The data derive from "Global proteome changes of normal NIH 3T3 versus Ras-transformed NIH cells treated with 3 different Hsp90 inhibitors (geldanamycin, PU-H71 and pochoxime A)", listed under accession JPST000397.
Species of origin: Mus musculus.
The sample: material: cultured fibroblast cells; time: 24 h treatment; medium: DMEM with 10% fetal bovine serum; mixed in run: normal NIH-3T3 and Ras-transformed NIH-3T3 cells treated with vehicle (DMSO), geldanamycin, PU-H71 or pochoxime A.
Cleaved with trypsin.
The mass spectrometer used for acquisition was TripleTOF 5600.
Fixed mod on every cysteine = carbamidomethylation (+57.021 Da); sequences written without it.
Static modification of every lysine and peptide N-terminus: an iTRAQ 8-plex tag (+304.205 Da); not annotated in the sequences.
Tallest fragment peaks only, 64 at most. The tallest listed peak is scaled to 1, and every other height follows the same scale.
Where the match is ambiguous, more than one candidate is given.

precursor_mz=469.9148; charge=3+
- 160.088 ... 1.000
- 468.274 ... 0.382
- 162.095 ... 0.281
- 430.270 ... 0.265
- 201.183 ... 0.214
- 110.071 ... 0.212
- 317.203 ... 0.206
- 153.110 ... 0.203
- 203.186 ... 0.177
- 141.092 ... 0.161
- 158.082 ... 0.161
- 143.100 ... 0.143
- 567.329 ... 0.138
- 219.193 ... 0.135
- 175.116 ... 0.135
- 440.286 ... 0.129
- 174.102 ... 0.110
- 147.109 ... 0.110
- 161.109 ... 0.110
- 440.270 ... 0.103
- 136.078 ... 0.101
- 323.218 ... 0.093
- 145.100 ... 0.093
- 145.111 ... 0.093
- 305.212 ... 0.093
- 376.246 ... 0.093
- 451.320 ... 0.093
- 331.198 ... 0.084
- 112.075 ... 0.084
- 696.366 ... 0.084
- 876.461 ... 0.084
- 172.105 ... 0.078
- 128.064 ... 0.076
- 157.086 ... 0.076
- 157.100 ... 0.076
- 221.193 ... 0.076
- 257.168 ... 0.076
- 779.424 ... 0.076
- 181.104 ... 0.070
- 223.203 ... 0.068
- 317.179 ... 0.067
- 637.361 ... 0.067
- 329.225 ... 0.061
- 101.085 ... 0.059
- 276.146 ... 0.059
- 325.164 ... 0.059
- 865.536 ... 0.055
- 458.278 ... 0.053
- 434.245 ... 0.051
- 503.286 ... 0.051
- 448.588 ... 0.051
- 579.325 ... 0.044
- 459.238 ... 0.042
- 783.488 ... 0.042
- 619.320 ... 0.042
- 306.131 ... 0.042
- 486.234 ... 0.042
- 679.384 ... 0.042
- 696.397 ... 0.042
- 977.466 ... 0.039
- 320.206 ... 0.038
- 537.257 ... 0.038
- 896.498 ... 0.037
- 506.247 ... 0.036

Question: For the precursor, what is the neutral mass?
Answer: Neutral mass = 3 × (m/z − 1.00728) = 1406.723 Da.

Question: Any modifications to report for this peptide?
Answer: Yes. On the peptide: oxidation on M3.

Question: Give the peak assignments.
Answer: y1 = 175.116, y4 = 430.270, y5 = 567.329, y6 = 696.366, b1 = 468.274, y8-64 = 876.461, a1 = 440.270, imm. H = 110.071

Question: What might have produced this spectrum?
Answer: YPM(ox)EHGVVR, 98%

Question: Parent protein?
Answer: Beta-centractin (Actr1b, Q8R5C5), residues 73 to 81.

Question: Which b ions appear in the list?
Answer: b1.